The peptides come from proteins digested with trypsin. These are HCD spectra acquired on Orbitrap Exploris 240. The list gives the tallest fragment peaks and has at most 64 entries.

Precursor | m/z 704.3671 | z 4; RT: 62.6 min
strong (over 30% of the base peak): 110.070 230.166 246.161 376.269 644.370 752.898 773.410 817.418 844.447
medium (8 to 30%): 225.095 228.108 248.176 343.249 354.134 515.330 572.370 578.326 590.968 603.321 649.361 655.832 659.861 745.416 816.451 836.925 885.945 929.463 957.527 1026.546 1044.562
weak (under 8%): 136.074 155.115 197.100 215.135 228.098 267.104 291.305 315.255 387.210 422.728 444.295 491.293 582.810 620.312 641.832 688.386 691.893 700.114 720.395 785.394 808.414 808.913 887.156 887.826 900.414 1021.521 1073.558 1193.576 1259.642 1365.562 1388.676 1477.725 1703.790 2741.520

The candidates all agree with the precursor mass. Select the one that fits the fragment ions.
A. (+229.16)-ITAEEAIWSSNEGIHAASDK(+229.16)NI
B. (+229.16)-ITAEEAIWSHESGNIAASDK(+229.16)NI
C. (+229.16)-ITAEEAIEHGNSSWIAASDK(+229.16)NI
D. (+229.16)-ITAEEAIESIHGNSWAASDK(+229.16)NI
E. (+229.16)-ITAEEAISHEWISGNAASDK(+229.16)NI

E, i.e. (+229.16)-ITAEEAISHEWISGNAASDK(+229.16)NI.

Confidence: fairly confident, 90%
Peak labels:
110.070  immonium H
197.100  SH-CO internal
225.095  SH internal
230.166  cleaved tag
267.104  HE internal
315.255  a1
343.249  b1
354.134  SHE internal
444.295  b2
515.330  b3
590.968  y14+++
603.321  y10++
644.370  b4
655.832  b10++
659.861  y11++
700.114  precursor-NH3++++
745.416  a5
752.898  y12++
773.410  b5
808.414  y13-H2O++
808.913  y13-NH3++
816.451  a6
817.418  y13++
844.447  b6
885.945  y14++
929.463  y15++
957.527  b7
1021.521  y17++
1026.546  b8-H2O
1044.562  b8